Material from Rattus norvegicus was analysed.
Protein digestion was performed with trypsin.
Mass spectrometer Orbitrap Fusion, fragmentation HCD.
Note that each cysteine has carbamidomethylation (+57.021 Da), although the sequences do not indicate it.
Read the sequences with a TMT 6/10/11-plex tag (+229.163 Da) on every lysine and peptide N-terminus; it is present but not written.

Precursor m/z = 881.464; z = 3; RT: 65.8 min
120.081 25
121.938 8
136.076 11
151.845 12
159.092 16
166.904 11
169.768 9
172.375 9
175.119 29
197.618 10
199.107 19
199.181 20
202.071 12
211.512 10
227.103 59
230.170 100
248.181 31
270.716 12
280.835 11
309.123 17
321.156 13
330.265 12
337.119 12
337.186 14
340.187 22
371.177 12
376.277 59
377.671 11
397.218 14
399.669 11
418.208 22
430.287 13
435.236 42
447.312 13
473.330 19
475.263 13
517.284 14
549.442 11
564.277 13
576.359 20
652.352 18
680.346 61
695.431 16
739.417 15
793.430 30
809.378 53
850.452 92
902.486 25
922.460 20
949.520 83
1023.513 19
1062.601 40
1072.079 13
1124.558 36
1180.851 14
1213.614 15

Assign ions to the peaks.
m/z 136.076: Imm-Y
m/z 175.119: y1
m/z 199.107: internal EP-CO
m/z 227.103: internal EP
m/z 230.170: intact tag
m/z 321.156: y2-NH3
m/z 418.208: y3-NH3
m/z 435.236: y3
m/z 517.284: b3
m/z 564.277: y4
m/z 652.352: a4
m/z 680.346: b4
m/z 793.430: b5
m/z 809.378: y7
m/z 850.452: b6
m/z 922.460: y8
m/z 949.520: b7
m/z 1023.513: y9
m/z 1062.601: b8
m/z 1124.558: y10

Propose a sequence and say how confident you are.
1. TEGYIGVLIDDLTTLGTSEPYR	high, 99%

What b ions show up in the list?
b3, b4, b5, b6, b7 and b8.